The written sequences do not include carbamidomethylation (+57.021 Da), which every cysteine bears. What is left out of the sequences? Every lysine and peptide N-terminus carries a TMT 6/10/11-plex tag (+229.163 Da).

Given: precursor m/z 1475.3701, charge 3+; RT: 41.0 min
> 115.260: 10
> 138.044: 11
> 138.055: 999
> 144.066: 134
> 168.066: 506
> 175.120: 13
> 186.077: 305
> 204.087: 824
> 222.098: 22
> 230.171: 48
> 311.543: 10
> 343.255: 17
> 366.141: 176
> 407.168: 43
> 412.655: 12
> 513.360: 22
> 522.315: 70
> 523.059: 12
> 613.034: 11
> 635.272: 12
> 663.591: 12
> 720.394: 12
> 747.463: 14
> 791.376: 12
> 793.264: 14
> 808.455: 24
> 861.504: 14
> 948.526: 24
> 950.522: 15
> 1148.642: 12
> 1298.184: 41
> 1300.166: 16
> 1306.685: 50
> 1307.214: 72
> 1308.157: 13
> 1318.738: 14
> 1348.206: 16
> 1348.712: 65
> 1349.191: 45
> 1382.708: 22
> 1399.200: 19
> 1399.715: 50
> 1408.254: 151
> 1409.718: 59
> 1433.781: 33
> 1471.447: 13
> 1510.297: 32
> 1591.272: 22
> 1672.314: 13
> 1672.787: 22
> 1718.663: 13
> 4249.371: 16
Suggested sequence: LGLSFNSISAVDNGSLANTPHLR, glycosylated (about 1810 Da of glycan, composition uncertain), taking the precursor as the M+2 isotope peak, high, 90%
Observed mass: 4423.088 Da
Peak labels:
> 115.260: 10 <unassigned>
> 138.044: 11 <unassigned>
> 138.055: 999 <HexNAc fragment>
> 144.066: 134 <HexNAc fragment>
> 168.066: 506 <HexNAc-2H2O>
> 175.120: 13 <y1>
> 186.077: 305 <HexNAc-H2O>
> 204.087: 824 <HexNAc>
> 222.098: 22 <unassigned>
> 230.171: 48 <intact tag>
> 311.543: 10 <unassigned>
> 343.255: 17 <b1>
> 366.141: 176 <HexHexNAc>
> 407.168: 43 <unassigned>
> 412.655: 12 <unassigned>
> 513.360: 22 <b3>
> 522.315: 70 <y4>
> 523.059: 12 <unassigned>
> 613.034: 11 <unassigned>
> 635.272: 12 <unassigned>
> 663.591: 12 <unassigned>
> 720.394: 12 <unassigned>
> 747.463: 14 <b5>
> 791.376: 12 <unassigned>
> 793.264: 14 <unassigned>
> 808.455: 24 <y7>
> 861.504: 14 <b6>
> 948.526: 24 <b7>
> 950.522: 15 <unassigned>
> 1148.642: 12 <b9>
> 1298.184: 41 <unassigned>
> 1300.166: 16 <unassigned>
> 1306.685: 50 <Y0 2+>
> 1307.214: 72 <unassigned>
> 1308.157: 13 <unassigned>
> 1318.738: 14 <b11>
> 1348.206: 16 <unassigned>
> 1348.712: 65 <unassigned>
> 1349.191: 45 <unassigned>
> 1382.708: 22 <unassigned>
> 1399.200: 19 <unassigned>
> 1399.715: 50 <unassigned>
> 1408.254: 151 <Y1 2+>
> 1409.718: 59 <unassigned>
> 1433.781: 33 <b12>
> 1471.447: 13 <unassigned>
> 1510.297: 32 <unassigned>
> 1591.272: 22 <unassigned>
> 1672.314: 13 <unassigned>
> 1672.787: 22 <unassigned>
> 1718.663: 13 <unassigned>
> 4249.371: 16 <unassigned>

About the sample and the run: Derived from Homo sapiens. Quantitative proteomics comparing synovial tissue from rheumatoid arthritis and osteoarthritis patients undergoing joint replacement. Patient samples were pooled into three groups per disease, TMT-labelled, combined into one multiplex and fractionated by high pH reversed phase; each run is one fraction of the mixed sample. Conditions of this sample: run type: fraction series; material: synovial tissue; mixed groups: rheumatoid arthritis pools and osteoarthritis pools; extract: high pH reversed-phase peptide fraction. Proteolysis: trypsin. Fragmentation by HCD; spectra measured on Q Exactive.